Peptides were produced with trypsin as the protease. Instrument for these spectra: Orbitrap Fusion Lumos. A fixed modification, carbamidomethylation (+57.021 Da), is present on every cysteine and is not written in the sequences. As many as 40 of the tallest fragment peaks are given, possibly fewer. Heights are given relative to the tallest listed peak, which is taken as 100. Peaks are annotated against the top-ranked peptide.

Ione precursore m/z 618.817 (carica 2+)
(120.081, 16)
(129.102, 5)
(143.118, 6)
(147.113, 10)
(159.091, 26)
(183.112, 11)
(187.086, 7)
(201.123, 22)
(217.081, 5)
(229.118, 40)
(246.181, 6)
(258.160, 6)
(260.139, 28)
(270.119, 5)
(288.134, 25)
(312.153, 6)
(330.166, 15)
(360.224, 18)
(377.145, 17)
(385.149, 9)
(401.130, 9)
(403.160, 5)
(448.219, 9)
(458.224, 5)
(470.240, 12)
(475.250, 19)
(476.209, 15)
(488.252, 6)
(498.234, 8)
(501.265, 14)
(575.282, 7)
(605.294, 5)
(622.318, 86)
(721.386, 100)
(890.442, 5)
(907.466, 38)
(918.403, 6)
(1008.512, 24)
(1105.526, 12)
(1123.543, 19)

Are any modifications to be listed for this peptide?
No.

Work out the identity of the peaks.
y6: 721.386
y5: 622.318
b2: 229.118
y7: 907.466
TW-CO internal: 260.139
Imm-W: 159.091
TW internal: 288.134
y8: 1008.512
a2: 201.123
y4: 475.250
y9: 1123.543
y3: 360.224
FDN internal: 377.145
Imm-F: 120.081
VFDN internal: 476.209
b3: 330.166
y9-H2O: 1105.526
y1: 147.113
DTW-H2O internal: 385.149
b4-H2O: 498.234
b3-H2O: 312.153
y2: 246.181
DTW internal: 403.160
DT internal: 217.081
y1-H2O: 129.102
y5-NH3: 605.294
y4-NH3: 458.224
y7-NH3: 890.442

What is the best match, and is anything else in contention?
* LDTWVFDNVK, secure

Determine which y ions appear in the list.
y1, y2, y3, y4, y5, y6, y7, y8 and y9.

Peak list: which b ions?
b2 and b3.